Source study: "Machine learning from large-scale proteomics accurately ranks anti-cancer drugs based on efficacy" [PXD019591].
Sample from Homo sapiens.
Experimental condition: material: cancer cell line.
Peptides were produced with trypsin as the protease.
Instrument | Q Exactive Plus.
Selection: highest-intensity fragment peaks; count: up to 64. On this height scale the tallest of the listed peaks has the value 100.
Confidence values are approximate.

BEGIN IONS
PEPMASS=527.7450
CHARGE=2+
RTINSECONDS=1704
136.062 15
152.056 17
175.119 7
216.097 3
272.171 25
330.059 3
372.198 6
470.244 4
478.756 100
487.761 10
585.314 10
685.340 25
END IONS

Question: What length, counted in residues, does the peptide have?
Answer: The peptide has 8 residues.

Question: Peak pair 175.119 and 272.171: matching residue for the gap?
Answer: Gap 97.052: proline (P), residue mass 97.053.

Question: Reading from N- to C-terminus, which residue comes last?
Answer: R (arginine).

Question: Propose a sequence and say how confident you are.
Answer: SQRPFS[Phospho]PR
Confidence in the match: almost certain, 99%

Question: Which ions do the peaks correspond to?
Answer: 175.119: y1 | 216.097: b2 | 272.171: y2 | 372.198: b3 | 478.756: precursor-H3PO4²⁺ | 585.314: y5-H3PO4 | 685.340: b6-H3PO4

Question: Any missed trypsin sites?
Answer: The peptide contains none.

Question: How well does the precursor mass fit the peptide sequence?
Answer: Calculation gives m/z 527.7451, hence an error of -0.2 ppm.

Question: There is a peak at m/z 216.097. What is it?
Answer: m/z 216.097 is assigned as b2, that is, the first 2 residues (SQ), charge 1+.

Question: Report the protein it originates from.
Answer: Leucine zipper protein 1 (LUZP1, Q86V48), residues 740 to 747.